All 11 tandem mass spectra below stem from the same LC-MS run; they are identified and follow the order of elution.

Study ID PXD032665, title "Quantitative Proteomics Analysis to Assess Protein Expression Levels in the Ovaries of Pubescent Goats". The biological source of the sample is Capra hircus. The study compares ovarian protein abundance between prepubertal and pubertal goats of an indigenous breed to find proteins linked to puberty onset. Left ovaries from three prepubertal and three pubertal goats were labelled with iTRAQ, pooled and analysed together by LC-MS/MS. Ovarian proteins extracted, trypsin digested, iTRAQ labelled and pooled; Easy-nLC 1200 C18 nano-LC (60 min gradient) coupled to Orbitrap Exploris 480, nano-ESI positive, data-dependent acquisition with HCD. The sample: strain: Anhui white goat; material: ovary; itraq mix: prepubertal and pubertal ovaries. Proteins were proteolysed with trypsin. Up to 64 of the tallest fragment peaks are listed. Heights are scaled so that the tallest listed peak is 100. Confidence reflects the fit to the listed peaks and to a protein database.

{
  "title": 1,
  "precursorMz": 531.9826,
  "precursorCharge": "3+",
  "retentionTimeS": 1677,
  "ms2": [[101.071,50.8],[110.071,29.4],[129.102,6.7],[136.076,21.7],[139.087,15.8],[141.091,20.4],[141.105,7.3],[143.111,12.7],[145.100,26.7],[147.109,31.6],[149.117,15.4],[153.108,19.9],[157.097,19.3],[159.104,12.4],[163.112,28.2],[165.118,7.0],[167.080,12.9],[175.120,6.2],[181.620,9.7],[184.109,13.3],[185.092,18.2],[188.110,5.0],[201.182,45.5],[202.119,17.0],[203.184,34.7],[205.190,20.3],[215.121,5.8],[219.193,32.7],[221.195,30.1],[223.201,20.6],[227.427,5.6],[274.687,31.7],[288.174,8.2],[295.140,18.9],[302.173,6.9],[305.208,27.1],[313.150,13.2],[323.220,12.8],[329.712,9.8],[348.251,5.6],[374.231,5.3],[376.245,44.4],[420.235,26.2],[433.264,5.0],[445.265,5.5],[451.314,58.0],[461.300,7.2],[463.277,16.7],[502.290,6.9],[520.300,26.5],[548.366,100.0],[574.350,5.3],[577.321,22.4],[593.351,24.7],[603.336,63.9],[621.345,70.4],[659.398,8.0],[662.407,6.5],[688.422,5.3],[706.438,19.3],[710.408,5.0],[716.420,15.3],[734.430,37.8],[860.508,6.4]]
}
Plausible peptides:
1. (itraq8)-ASGTLPSQPK(itraq8) (very high)
Molecular formula: C56[13C]14H120N18[15N]2O21
Monoisotopic mass: 1592.9347 Da
Intensity explained: 49%
Peak labels: 548.366: y2+; 621.345: b4+; 603.336: b4-H2O+; 451.314: y1+; 101.071: immonium Q; 376.245: b1+; 734.430: b5+; 274.687: y2++; 305.208: cleaved tag; 520.300: b3+; 593.351: a4+; 706.438: a5+; 295.140: internal-PSQ-H2O; 463.277: b2+; 716.420: b5-H2O+; 313.150: internal-PSQ; 659.398: y3-NH3+; 502.290: b3-H2O+; 860.508: y5+; 348.251: a1+; 445.265: b2-H2O+

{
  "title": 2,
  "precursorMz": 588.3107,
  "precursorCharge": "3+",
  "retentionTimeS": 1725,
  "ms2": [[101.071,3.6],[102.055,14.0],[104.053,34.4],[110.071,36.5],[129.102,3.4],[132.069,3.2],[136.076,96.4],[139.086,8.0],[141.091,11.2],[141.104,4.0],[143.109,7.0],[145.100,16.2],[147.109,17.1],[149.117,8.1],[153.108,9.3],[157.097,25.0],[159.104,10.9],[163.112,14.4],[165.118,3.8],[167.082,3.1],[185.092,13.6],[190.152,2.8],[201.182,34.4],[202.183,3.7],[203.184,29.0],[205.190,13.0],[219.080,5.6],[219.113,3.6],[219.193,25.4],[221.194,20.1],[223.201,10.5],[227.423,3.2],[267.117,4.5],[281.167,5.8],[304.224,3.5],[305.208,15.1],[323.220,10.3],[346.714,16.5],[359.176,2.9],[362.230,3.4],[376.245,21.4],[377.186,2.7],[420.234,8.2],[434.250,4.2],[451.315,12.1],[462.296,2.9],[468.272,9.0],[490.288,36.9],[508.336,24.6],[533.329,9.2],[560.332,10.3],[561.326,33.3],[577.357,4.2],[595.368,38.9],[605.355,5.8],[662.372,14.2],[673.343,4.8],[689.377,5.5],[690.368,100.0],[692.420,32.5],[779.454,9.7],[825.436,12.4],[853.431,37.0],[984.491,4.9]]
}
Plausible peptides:
1. (itraq8)-ANAEYMSPSGK(itraq8) (very high)
Molecular formula: C62[13C]14H123N19[15N]2O24S
Monoisotopic mass: 1761.9181 Da
Intensity explained: 62%
Peak labels: 690.368: b4+; 136.076: immonium Y; 595.368: y3+; 853.431: b5+; 490.288: b2+; 104.053: immonium M; 561.326: b3+; 692.420: y4+; 157.097: internal-SP-CO; 508.336: y2+; 376.245: b1+; 346.714: y4++; 305.208: cleaved tag; 662.372: a4+; 102.055: immonium E; 185.092: internal-SP; 825.436: a5+; 451.315: y1+; 779.454: y5+; 533.329: a3+; 219.080: internal-MS; 673.343: b4-NH3+; 577.357: y3-H2O+; 167.082: internal-SP-H2O; 462.296: a2+

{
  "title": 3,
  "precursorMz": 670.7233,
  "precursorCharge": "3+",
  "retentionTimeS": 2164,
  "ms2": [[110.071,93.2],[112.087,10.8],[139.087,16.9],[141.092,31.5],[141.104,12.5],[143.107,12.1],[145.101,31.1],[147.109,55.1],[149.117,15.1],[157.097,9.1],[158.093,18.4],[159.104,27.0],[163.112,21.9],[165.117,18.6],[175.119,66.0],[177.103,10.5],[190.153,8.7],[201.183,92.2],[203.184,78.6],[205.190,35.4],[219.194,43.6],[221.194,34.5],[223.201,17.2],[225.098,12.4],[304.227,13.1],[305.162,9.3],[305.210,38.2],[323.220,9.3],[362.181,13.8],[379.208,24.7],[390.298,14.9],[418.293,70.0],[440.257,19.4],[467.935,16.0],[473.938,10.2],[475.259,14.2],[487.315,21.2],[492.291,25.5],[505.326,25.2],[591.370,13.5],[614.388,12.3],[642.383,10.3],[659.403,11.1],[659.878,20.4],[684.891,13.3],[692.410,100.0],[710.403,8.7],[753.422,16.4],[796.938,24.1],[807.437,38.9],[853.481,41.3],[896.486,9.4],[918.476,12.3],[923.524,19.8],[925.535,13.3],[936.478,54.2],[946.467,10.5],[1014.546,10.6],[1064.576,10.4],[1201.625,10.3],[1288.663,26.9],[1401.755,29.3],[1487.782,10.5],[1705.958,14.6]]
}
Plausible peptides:
1. (itraq8)-LSHK(itraq8)EDTVLGFR (very high)
Molecular formula: C76[13C]14H148N24[15N]2O25
Monoisotopic mass: 2009.1519 Da
Intensity explained: 48%
Peak labels: 692.410: y6+; 110.071: immonium H; 418.293: b1+; 175.119: y1+; 936.478: y8+; 807.437: y7+; 305.210: cleaved tag; 492.291: y4+; 505.326: b2+; 379.208: y3+; 796.938: y11++; 487.315: b2-H2O+; 659.878: b6++; 158.093: y1-NH3+; 753.422: y10++; 390.298: a1+; 475.259: y4-NH3+; 362.181: y3-NH3+; 591.370: y5+; 684.891: y9++; 225.098: internal-SH; 614.388: a3+; 918.476: y8-H2O+; 112.087: immonium R-NH3; 642.383: b3+; 305.162: y2-NH3+; 710.403: b7++

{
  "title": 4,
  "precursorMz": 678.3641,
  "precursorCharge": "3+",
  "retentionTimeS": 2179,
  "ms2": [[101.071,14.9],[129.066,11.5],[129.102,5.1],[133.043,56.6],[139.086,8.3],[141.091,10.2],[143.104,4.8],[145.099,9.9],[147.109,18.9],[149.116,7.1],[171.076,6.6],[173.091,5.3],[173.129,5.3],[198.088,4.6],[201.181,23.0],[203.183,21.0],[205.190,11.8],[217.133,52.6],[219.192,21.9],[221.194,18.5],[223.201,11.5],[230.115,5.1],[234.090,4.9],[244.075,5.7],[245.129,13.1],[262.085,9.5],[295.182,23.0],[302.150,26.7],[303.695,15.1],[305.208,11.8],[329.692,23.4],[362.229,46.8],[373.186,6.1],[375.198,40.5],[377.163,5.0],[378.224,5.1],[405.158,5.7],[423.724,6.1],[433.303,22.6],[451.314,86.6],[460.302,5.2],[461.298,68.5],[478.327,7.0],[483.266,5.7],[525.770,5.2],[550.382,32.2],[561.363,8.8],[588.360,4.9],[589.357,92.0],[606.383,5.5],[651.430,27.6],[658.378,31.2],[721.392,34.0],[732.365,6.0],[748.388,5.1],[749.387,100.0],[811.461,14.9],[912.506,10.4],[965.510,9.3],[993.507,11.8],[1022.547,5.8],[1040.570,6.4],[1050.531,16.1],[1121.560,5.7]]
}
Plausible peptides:
1. (itraq8)-GVQC(cam)PFGATC(cam)TVK(itraq8) (very high)
Molecular formula: C74[13C]14H145N23[15N]2O25S2
Monoisotopic mass: 2032.0695 Da
Intensity explained: 68%
Peak labels: 749.387: b4+; 589.357: b3+; 451.314: y1+; 461.298: b2+; 133.043: immonium C(cam); 217.133: internal-PF-CO; 362.229: b1+; 721.392: a4+; 550.382: y2+; 651.430: y3+; 302.150: internal-PFG; 433.303: a2+; 1050.531: b7+; 101.071: immonium Q; 811.461: y4+; 245.129: internal-PF; 993.507: b6+; 129.066: internal-GA; 912.506: y5+; 262.085: internal-TC(cam); 965.510: a6+; 561.363: a3+; 1040.570: y7+; 373.186: internal-PFGA; 732.365: b4-NH3+; 1022.547: y7-H2O+; 1121.560: b8+; 405.158: internal-C(cam)PF; 244.075: internal-TC(cam)-H2O; 483.266: y6-H2O++; 173.091: internal-AT; 234.090: internal-TC(cam)-CO

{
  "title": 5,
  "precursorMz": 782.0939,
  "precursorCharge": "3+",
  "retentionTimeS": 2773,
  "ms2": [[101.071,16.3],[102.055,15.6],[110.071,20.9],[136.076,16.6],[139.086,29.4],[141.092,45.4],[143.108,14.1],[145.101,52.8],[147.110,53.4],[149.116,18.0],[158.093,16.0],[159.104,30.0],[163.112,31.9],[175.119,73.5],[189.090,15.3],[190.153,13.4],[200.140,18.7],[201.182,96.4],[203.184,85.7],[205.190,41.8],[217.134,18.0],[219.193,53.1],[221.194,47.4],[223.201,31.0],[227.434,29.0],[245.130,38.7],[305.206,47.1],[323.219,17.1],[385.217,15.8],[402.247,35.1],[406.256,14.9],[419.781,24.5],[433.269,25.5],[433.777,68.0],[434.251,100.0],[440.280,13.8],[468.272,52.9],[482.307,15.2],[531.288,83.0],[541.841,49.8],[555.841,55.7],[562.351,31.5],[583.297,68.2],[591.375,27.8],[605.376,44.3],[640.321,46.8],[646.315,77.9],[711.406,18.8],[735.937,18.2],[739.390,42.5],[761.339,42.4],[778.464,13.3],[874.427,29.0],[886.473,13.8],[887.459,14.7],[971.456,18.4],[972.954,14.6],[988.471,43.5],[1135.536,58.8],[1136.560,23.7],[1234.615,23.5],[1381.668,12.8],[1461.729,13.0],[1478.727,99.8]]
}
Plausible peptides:
1. (itraq8)-EK(itraq8)PFVFNLDDENIR (very high)
Molecular formula: C92[13C]14H166N26[15N]2O31
Monoisotopic mass: 2343.2684 Da
Intensity explained: 43%
Peak labels: 434.251: b1+; 1478.727: y12+; 531.288: y4+; 646.315: y5+; 175.119: y1+; 433.777: b2++; 1135.536: y9+; 555.841: b4++; 605.376: b5++; 988.471: y8+; 761.339: y6+; 245.130: internal-PF; 402.247: y3+; 874.427: y7+; 1234.615: y10+; 735.937: b7++; 217.134: internal-PF-CO; 158.093: y1-NH3+; 385.217: y3-NH3+; 102.055: immonium E; 482.307: b3++; 406.256: a1+; 1381.668: y11+

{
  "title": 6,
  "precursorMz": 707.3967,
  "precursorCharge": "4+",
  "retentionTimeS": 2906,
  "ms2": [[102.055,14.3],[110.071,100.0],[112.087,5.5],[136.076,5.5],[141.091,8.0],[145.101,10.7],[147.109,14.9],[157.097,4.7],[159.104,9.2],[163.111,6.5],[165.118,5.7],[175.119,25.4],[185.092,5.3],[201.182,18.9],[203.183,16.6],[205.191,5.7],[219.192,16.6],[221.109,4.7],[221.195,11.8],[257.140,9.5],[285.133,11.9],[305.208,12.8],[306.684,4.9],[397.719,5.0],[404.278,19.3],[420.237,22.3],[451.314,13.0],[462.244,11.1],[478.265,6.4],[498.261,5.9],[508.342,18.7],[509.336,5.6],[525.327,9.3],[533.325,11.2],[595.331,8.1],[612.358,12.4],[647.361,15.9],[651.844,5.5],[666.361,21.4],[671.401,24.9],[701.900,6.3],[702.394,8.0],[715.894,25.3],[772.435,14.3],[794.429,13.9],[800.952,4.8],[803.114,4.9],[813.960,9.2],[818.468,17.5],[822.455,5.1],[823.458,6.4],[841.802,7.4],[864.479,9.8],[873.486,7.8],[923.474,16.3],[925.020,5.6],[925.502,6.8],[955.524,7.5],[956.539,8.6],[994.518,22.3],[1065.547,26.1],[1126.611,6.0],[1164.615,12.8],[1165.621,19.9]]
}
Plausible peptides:
1. (itraq8)-DTLTSRPAQGVITTLENISPPRR (high)
Molecular formula: C114[13C]7H208N37[15N]O39
Monoisotopic mass: 2825.5666 Da
Intensity explained: 28%
Peak labels: 175.119: y1+; 715.894: b11++; 420.237: b1+; 666.361: b10++; 1165.621: y10-NH3+; 772.435: b12++; 102.055: immonium E; 612.358: y5+; 864.479: b14-H2O++; 525.327: y4+; 813.960: b13-H2O++; 595.331: y5-NH3+; 873.486: b14++; 925.020: y17++; 112.087: immonium R-NH3; 822.455: b5+; 306.684: y5++; 803.114: y22+++
Probable co-eluting peptide: (itraq8)-VENFEAAVHFYGK(itraq8), charge 3, m/z 707.05; its peaks: 451.314: y1+; 508.342: y2+; 533.325: b2+; 671.401: y3+; 794.429: b4+; 818.468: y4+; 923.474: b5+; 955.524: y5+; 994.518: b6+; 1065.547: b7+; 1164.615: b8+

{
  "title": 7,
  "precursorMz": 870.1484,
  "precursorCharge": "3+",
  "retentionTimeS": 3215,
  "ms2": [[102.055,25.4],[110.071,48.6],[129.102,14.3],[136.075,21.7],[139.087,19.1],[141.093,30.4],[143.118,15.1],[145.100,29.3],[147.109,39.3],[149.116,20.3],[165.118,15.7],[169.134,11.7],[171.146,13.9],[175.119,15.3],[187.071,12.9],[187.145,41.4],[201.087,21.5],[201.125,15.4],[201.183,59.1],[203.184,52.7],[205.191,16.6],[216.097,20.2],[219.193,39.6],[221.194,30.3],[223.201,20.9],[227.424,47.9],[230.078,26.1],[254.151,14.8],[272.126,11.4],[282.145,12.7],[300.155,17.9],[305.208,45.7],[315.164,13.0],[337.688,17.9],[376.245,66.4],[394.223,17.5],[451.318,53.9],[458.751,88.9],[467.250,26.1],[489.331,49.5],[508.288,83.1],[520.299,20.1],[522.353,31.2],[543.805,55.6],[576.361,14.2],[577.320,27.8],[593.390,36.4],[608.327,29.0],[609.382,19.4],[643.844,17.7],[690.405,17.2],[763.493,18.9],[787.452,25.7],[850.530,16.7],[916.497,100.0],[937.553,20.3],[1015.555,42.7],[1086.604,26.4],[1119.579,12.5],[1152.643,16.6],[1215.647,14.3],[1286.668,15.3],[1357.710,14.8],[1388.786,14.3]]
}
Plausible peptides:
1. (itraq8)-SQGPLEVAEAAVSQSSGLAAK(itraq8) (very high)
Molecular formula: C98[13C]14H190N30[15N]2O38
Monoisotopic mass: 2607.4329 Da
Intensity explained: 33%
Peak labels: 916.497: b6+; 451.318: y1+; 305.208: cleaved tag; 1015.555: b7+; 593.390: y3+; 522.353: y2+; 577.320: b3+; 1086.604: b8+; 787.452: b5+; 102.055: immonium E; 937.553: y7+; 520.299: b2+; 763.493: y5+; 300.155: internal-EVA; 850.530: y6+; 1152.643: y9+; 1286.668: b10+; 1357.710: b11+; 1215.647: b9+; 576.361: y3-NH3+; 315.164: internal-VSQ; 282.145: internal-EVA-H2O

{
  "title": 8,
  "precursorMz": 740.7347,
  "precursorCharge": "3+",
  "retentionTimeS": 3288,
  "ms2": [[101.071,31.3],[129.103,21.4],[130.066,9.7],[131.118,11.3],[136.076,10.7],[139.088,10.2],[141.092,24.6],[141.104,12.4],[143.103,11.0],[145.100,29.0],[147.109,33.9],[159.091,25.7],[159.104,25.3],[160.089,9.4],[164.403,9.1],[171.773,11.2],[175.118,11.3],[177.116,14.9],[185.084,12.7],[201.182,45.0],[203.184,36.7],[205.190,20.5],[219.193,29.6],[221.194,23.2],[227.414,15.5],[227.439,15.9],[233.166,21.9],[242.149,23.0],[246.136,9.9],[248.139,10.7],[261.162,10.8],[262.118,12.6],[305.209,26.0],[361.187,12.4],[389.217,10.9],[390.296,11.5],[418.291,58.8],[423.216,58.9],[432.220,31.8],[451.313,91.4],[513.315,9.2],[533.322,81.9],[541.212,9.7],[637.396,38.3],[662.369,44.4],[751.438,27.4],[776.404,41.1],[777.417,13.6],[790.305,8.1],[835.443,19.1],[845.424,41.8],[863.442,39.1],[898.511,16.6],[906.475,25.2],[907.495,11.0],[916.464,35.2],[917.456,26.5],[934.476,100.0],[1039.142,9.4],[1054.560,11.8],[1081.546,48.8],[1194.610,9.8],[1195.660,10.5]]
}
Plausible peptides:
1. (itraq8)-LDENSAFLQFNWK(itraq8) (very high)
Molecular formula: C89[13C]14H154N24[15N]2O28
Monoisotopic mass: 2219.1836 Da
Intensity explained: 56%
Peak labels: 934.476: b6+; 451.313: y1+; 533.322: b2+; 418.291: b1+; 1081.546: b7+; 662.369: b3+; 845.424: b5-H2O+; 776.404: b4+; 863.442: b5+; 637.396: y2+; 916.464: b6-H2O+; 101.071: immonium Q; 751.438: y3+; 917.456: b6-NH3+; 305.209: cleaved tag; 159.091: immonium W; 906.475: a6+; 242.149: internal-LQ; 835.443: y11-H2O++; 898.511: y4+; 262.118: internal-FN; 390.296: a1+; 389.217: internal-FLQ; 1194.610: b8+

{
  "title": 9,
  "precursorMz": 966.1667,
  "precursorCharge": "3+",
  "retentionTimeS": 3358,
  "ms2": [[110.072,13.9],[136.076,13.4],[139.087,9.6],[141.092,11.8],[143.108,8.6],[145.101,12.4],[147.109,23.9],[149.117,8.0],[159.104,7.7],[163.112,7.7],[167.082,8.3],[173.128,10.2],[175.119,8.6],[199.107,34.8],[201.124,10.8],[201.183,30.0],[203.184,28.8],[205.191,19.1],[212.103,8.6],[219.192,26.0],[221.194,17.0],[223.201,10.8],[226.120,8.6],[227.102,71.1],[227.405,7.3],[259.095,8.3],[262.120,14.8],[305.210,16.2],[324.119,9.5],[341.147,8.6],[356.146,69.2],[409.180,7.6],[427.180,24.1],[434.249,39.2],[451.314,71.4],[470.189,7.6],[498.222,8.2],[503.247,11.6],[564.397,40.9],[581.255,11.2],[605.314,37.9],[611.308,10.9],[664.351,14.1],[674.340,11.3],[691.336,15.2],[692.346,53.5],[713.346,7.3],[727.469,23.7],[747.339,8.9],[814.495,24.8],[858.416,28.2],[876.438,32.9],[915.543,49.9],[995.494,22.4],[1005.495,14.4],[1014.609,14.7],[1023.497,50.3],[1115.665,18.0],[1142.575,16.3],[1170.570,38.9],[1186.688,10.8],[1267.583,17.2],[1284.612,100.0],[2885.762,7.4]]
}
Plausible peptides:
1. (itraq8)-EGNSPSFFNPEEAATVTSYLK(itraq8) (very high)
Molecular formula: C116[13C]14H198N30[15N]2O42
Monoisotopic mass: 2895.4752 Da
Intensity explained: 72%
Peak labels: 1284.612: b9+; 451.314: y1+; 227.102: internal-PE; 356.146: internal-PEE; 692.346: b4+; 1023.497: b7+; 915.543: y5+; 564.397: y2+; 434.249: b1+; 1170.570: b8+; 605.314: b3+; 199.107: internal-PE-CO; 876.438: b6+; 858.416: b6-H2O+; 814.495: y4+; 427.180: internal-PEEA; 727.469: y3+; 1115.665: y7+; 1267.583: b9-NH3+; 1142.575: a8+; 305.210: cleaved tag; 262.120: internal-FN; 1014.609: y6+; 1005.495: b7-H2O+; 664.351: a4+; 136.076: immonium Y; 674.340: b4-H2O+; 201.124: internal-TV; 1186.688: y8+; 173.128: internal-TV-CO; 212.103: internal-NP; 341.147: internal-NPE; 470.189: internal-NPEE

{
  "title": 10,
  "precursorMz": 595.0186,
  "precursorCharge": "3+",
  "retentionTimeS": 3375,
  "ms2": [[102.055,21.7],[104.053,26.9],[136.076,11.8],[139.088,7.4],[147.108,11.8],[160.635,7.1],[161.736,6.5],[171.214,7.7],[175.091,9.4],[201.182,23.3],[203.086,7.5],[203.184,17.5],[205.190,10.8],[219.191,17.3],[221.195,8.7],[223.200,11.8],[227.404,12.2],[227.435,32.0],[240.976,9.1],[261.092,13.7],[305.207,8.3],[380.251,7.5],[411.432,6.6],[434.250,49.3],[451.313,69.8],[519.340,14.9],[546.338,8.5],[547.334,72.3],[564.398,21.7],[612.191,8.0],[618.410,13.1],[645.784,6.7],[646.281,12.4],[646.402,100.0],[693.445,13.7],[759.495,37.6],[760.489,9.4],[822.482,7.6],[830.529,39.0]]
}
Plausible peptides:
1. (itraq8)-ELVIAMEELK(itraq8) (very high)
Molecular formula: C66[13C]14H139N17[15N]2O23S
Monoisotopic mass: 1782.0422 Da
Intensity explained: 62%
Peak labels: 646.402: b3+; 547.334: b2+; 451.313: y1+; 434.250: b1+; 830.529: b5+; 759.495: b4+; 104.053: immonium M; 102.055: immonium E; 564.398: y2+; 519.340: a2+; 693.445: y3+; 618.410: a3+; 822.482: y4+

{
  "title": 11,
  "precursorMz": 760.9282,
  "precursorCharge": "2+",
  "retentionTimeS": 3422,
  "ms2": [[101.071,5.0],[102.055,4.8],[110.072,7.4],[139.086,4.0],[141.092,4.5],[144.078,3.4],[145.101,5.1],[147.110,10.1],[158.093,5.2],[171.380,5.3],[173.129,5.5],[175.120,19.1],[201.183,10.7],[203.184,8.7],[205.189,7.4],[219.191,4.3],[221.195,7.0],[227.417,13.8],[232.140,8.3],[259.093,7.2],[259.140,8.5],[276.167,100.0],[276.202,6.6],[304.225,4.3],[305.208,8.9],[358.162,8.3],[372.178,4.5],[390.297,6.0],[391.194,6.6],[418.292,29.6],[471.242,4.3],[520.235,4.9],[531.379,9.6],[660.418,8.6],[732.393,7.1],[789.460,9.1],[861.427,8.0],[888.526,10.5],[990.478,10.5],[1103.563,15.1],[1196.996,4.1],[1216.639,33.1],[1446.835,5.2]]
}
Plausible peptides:
1. (itraq8)-LIEEVIEDTR (very high)
Molecular formula: C59[13C]7H113N16[15N]O23
Monoisotopic mass: 1519.8400 Da
Intensity explained: 63%
Peak labels: 276.167: y2+; 418.292: b1+; 175.120: y1+; 1103.563: y9+; 888.526: b5+; 990.478: y8+; 531.379: b2+; 789.460: b4+; 660.418: b3+; 259.140: y2-NH3+; 358.162: internal-EEV; 861.427: y7+; 259.093: internal-EE; 732.393: y6+; 391.194: y3+; 390.297: a1+; 158.093: y1-NH3+; 520.235: y4+; 102.055: immonium E; 372.178: internal-IEE; 471.242: internal-IEEV